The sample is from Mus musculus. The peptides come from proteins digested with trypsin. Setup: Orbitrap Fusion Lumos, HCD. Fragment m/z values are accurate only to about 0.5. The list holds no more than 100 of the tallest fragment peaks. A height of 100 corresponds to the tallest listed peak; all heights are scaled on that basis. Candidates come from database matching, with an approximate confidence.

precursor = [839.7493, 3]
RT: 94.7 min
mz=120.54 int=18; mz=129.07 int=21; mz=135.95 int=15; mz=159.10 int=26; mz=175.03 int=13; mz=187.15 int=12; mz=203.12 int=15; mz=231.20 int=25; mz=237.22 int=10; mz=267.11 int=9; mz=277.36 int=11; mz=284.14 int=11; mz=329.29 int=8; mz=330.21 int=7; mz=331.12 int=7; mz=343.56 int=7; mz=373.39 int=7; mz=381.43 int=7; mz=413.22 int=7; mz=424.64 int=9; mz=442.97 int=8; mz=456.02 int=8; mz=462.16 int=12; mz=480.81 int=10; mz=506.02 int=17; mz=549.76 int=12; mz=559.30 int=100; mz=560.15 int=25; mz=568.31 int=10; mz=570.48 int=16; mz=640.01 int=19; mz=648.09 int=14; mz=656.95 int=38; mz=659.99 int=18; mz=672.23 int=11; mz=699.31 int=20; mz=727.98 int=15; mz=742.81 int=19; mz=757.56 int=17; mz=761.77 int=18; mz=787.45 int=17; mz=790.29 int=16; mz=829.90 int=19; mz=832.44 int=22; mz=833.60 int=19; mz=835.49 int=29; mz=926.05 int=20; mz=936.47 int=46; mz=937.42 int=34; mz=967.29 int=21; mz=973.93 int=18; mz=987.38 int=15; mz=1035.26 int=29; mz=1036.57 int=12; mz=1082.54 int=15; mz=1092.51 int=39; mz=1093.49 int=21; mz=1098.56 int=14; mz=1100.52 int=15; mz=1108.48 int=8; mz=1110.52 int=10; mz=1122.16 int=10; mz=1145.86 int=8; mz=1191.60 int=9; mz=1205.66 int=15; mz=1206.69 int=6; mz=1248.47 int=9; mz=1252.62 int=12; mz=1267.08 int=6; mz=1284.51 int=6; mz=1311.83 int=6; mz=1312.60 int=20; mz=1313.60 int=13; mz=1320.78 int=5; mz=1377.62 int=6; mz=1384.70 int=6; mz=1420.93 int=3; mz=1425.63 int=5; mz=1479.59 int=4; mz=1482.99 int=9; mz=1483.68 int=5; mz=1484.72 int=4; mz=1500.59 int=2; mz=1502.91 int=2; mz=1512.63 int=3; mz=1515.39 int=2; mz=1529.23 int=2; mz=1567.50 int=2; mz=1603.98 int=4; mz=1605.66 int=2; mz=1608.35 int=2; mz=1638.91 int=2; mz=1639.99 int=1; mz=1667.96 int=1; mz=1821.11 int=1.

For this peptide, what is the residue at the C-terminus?
Lysine (K)

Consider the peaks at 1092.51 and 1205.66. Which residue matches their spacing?
Observed difference: 113.15. Matching residue: leucine or isoleucine (L/I). Residue mass: 113.08.

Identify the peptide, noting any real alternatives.
#1 TEYKQFWDVDLGVTYIPWEK - confident, 99%

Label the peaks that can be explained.
129.07	y1-H2O
135.95	imm(Y)
159.10	imm(W)
203.12	a2
231.20	b2
462.16	y3
549.76	b8²⁺
559.30	y4
560.15	y4+i
656.95	b10²⁺
835.49	y6
936.47	y7
937.42	y7+i
1092.51	y9
1093.49	y9+i
1098.56	b8
1205.66	y10
1206.69	y10+i
1312.60	b10
1313.60	b10+i
1320.78	y11
1425.63	b11

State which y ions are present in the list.
y3, y4, y6, y7, y9, y10 and y11.